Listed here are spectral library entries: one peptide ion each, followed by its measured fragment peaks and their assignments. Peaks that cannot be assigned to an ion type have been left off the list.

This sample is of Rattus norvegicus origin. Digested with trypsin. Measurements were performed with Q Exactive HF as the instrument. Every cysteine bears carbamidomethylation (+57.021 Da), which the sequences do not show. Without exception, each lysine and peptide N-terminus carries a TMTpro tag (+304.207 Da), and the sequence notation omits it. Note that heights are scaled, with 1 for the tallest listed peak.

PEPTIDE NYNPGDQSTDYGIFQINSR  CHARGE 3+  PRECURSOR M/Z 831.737
- 120.0807, 0.06 imm. F
- 136.0756, 0.13 imm. Y
- 155.0814, 0.03 int PG
- 175.1189, 0.05 y1
- 244.0927, 0.02 int DQ
- 262.1509, 0.04 y2
- 270.1085, 0.16 int PGD
- 276.1342, 0.05 int FQ
- 305.2144, 0.03 intact tag
- 359.1674, 0.03 y3-NH3
- 376.1939, 0.10 y3
- 398.1670, 0.12 int PGDQ
- 419.2573, 0.13 b1
- 485.1988, 0.03 int PGDQS
- 489.2779, 0.10 y4
- 554.3257, 0.05 a2
- 582.3209, 0.19 b2
- 600.3102, 0.02 y5-NH3
- 617.3366, 0.13 y5
- 668.3691, 0.11 a3
- 679.3381, 0.03 b3-NH3
- 696.3638, 1.00 b3
- 747.3790, 0.03 y6-NH3
- 764.4050, 0.45 y6
- 793.4153, 0.02 b4
- 833.4104, 0.03 b5-NH3
- 850.4377, 0.09 b5
- 877.4891, 0.10 y7
- 917.4848, 0.03 y8-NH3
- 934.5103, 0.43 y8
- 948.4380, 0.06 b6-NH3
- 965.4645, 0.23 b6
- 1076.4958, 0.03 b7-NH3
- 1093.5239, 0.07 b7
- 1097.5743, 0.27 y9
- 1162.5400, 0.03 b8-H2O
- 1180.5551, 0.05 b8
- 1212.6010, 0.17 y10
- 1313.6492, 0.13 y11
- 1396.6302, 0.04 b10
- 1400.6812, 0.12 y12
- 1511.7157, 0.02 y13-NH3
- 1528.7407, 0.02 y13
- 1616.7131, 0.02 b12
Estimated probability: 0.99

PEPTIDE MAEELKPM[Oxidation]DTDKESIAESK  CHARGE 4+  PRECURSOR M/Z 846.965
- 305.2140, 0.20 intact tag
- 436.2543, 0.14 b1
- 451.3194, 0.20 y1
- 538.3514, 0.26 y2
- 636.3340, 0.11 b3
- 667.3947, 0.18 y3
- 738.4314, 0.40 y4
- 765.3767, 0.22 b4
- 851.5180, 0.10 y5
- 878.4593, 0.21 b5
- 938.5469, 0.19 y6
- 1150.6263, 0.20 b12-H2O^2+
- 1282.7678, 0.16 a6
- 1310.7628, 1.00 b6
- 1499.8920, 0.36 y8
- 1605.8794, 0.17 b9-CH4SO
- 1669.8762, 0.12 b9
- 1715.9650, 0.29 y10
- 1821.9493, 0.15 b11-CH4SO
- 2011.0835, 0.65 y13-CH4SO
- 2075.0818, 0.43 y13
- 2470.3284, 0.09 b14-CH4SO
- 2647.4119, 0.10 b15
- 2934.5464, 0.12 b18
Estimated probability: 0.99

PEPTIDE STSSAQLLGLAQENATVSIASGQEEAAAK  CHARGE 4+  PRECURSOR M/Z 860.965
- 186.0871, 0.05 int NA
- 200.1028, 0.09 int AQ
- 201.1232, 0.04 int TV
- 241.0817, 0.05 int EE-H2O
- 258.1079, 0.06 int QE
- 259.0923, 0.04 int EE
- 284.1966, 0.04 int LLG
- 305.2143, 0.09 intact tag
- 451.3198, 0.60 y1
- 493.2948, 0.03 b2
- 522.3568, 0.61 y2
- 580.3263, 0.07 b3
- 593.3940, 0.45 y3
- 649.3475, 0.09 b4-H2O
- 664.4315, 0.33 y4
- 667.3553, 0.16 b4
- 720.3842, 0.25 b5-H2O
- 738.3951, 0.35 b5
- 793.4739, 0.22 y5
- 838.4598, 0.04 a6
- 848.4411, 0.04 b6-H2O
- 866.4534, 1.00 b6
- 904.5035, 0.03 y6-H2O
- 922.5173, 0.14 y6
- 951.5446, 0.04 a7
- 962.5104, 0.04 b7-NH3
- 979.5369, 0.86 b7
- 1050.5758, 0.03 y7
- 1092.6222, 0.53 b8
- 1107.5964, 0.10 y8
- 1121.6484, 0.05 a9
- 1149.6433, 0.69 b9
- 1194.6290, 0.13 y9
- 1234.7325, 0.04 a10
- 1262.7277, 0.27 b10
- 1265.6663, 0.15 y10
- 1333.7655, 0.14 b11
- 1461.8221, 0.04 b12
- 1465.7817, 0.08 y12
- 1590.8687, 0.10 b13
- 1775.9445, 0.19 b15
Estimated probability: 0.99